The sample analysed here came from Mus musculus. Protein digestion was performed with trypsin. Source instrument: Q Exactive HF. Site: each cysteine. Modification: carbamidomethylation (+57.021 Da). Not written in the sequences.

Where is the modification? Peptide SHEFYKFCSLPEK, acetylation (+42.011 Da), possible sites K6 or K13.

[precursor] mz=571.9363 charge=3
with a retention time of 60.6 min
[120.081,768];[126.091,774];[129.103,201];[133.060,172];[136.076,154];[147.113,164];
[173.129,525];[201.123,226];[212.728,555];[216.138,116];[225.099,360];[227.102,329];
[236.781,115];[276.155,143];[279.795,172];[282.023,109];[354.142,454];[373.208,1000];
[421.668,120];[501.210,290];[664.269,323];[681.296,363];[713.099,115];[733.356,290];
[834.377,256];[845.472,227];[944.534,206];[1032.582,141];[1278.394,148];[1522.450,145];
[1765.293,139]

ion(s): y3 at 373.208, y6 at 733.356 and b6 at 834.377 | fits: K6 | does not fit: K13. Answer: K6 (SHEFYK[Acetyl]FCSLPEK).

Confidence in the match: high
Assigned peaks: 120.081 imm. F | 126.091 imm. K(ac)-NH3 | 129.103 y1-H2O | 136.076 imm. Y | 147.113 y1 | 173.129 internal SL-CO | 201.123 internal SL | 225.099 b2 | 227.102 internal PE | 276.155 y2 | 354.142 b3 | 373.208 y3 | 501.210 b4 | 664.269 b5 | 733.356 y6 | 834.377 b6